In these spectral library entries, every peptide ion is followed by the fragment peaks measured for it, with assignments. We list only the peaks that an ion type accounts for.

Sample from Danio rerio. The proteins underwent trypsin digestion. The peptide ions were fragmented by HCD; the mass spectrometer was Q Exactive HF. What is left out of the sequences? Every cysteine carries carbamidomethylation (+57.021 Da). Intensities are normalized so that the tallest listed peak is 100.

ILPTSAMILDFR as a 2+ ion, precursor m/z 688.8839
171.113 | 40 int(PT-CO)
175.118 | 14 y(1)
199.108 | 40 int(PT)
199.180 | 59 a(2)
227.177 | 16 b(2)
322.189 | 80 y(2)
488.215 | 23 int(PTSAM)
575.801 | 67 y(10)^2
663.379 | 23 y(5)
794.428 | 47 y(6)
865.453 | 27 y(7)
952.485 | 87 y(8)
1053.543 | 36 y(9)
1150.594 | 100 y(10)
Estimated probability: 99%

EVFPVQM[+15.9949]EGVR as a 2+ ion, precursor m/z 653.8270
175.119 | 19 y(1)
201.123 | 34 a(2)
211.108 | 21 b(2)-H2O
229.117 | 57 b(2)
466.234 | 100 y(8)^2
539.768 | 31 y(9)^2
607.281 | 18 y(5)
644.817 | 42 p-H2O^2
735.345 | 26 y(6)
834.415 | 17 y(7)
867.463 | 45 y(8)-CH4SO
931.468 | 86 y(8)
1078.527 | 68 y(9)
Estimated probability: 99%

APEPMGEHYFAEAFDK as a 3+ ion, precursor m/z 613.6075
141.101 | 25 a(2)
147.113 | 41 y(1)
169.097 | 35 b(2)
262.139 | 22 y(2)
298.139 | 23 b(3)
409.212 | 16 y(3)
589.931 | 15 y(15)^3
722.816 | 19 y(12)^2
771.335 | 90 y(13)^2
771.839 | 100 y(13)^2 13C
826.854 | 28 y(14)-H2O^2
827.386 | 23 y(7)
990.448 | 20 y(8)
1313.559 | 14 y(11)
Estimated probability: 99%